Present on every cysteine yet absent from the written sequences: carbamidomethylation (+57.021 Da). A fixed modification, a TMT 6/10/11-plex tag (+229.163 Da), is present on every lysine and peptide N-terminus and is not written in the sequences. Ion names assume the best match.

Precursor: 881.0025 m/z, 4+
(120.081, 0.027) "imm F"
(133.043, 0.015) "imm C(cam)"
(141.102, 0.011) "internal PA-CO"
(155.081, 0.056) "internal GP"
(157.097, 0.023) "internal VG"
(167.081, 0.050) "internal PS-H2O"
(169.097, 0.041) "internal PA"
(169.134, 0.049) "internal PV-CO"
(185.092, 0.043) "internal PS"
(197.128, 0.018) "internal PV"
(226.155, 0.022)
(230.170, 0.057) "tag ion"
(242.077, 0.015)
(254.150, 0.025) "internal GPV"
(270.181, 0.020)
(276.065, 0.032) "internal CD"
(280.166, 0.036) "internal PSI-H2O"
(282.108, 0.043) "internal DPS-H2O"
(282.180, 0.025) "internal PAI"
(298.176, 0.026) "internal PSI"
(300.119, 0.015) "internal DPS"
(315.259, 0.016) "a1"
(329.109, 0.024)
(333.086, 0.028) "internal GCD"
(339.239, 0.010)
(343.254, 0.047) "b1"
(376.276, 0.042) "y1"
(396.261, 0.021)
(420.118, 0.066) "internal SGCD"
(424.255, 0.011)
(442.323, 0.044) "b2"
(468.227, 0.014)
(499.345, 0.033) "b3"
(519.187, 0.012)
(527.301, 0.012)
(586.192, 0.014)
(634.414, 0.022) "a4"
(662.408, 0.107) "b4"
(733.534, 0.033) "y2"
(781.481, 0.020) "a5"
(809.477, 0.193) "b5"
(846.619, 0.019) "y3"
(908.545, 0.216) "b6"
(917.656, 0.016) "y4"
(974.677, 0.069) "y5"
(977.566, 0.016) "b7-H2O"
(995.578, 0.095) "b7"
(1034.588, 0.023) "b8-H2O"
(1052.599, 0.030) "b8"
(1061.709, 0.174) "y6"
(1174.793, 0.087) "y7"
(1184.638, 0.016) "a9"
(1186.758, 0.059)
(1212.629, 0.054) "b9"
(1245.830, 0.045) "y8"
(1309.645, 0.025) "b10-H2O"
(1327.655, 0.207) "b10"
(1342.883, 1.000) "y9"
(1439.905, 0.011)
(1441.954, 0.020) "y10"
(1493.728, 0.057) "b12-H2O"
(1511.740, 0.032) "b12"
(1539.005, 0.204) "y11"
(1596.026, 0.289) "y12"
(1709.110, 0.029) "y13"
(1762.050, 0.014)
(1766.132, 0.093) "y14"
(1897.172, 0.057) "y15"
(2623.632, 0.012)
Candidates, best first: {"IVGYFVSGCDPSIMGIGPVPAISGALKK": "very high, 99%"}
Modifications: only the fixed ones | Molecular formula: C153[13C]12H269N34[15N]3O42S2 | Calculated monoisotopic mass: 3519.9806 Da | Error: +0.1 ppm | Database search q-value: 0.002 | Taxon: Homo sapiens | Residues whose order the peaks leave open: P11-S12

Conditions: The sample derives from Homo sapiens. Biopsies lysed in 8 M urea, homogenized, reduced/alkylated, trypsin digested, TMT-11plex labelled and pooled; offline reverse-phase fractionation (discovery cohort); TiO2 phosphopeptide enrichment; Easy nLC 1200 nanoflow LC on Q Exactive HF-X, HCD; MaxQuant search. Recorded for this sample: material: esophageal biopsy; multiplexed: Barrett's esophagus, paired adjacent normal and non-Barrett's control biopsies. Proteolysis was carried out with trypsin. Instrument: Q Exactive HF-X. Charge deconvolution was applied to those fragments whose charge was readable.